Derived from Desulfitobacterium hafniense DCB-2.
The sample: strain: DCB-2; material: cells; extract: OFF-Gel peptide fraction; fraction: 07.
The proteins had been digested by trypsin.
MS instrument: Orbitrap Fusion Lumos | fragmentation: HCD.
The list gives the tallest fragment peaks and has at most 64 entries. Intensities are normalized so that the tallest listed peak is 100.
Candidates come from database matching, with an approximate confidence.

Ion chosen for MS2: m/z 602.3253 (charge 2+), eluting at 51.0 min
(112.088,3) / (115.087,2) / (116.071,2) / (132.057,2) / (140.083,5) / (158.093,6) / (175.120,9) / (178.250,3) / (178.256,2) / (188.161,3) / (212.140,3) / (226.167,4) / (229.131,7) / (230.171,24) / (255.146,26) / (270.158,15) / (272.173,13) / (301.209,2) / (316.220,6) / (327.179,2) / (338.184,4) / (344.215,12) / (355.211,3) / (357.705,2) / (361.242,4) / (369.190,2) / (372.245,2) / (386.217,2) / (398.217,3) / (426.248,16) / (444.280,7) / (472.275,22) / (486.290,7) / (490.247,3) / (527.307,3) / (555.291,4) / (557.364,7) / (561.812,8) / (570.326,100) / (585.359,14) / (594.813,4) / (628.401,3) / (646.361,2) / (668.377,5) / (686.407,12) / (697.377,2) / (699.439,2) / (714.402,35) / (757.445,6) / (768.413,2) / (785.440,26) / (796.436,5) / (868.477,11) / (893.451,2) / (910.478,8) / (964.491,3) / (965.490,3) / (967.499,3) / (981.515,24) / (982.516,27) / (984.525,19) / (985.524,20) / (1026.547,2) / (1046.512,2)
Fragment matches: R-NH3 immonium (112.09), y1-NH3 (158.09), y1 (175.12), whole tag (230.17), y2-NH3 (255.15), y2 (272.17), a1 (316.22), b1 (344.22), y3-CH4SO (355.21), y4-CH4SO (426.25), a2 (444.28), b2 (472.28), y4 (490.25), y5-CH4SO (555.29), a3 (557.36), prec-CH4SO++ (570.33), b3 (585.36), y6-CH4SO (668.38), a4 (686.41), b4-NH3 (697.38), b4 (714.40), a5 (757.45), b5-NH3 (768.41), b5 (785.44), y7-CH4SO (796.44), b6-CH4SO (868.48)
Ranking:
- [TMT6plex]-NQLEAM[Oxidation]PR, probability 99%
PTMs: a TMT 6/10/11-plex tag on the N-terminus and oxidation on M6
Monoisotopic mass: 1202.6280 Da
Share of listed intensity explained: 64%
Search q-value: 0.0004
Source protein: ATPase (Dhaf_0055, B8FY19)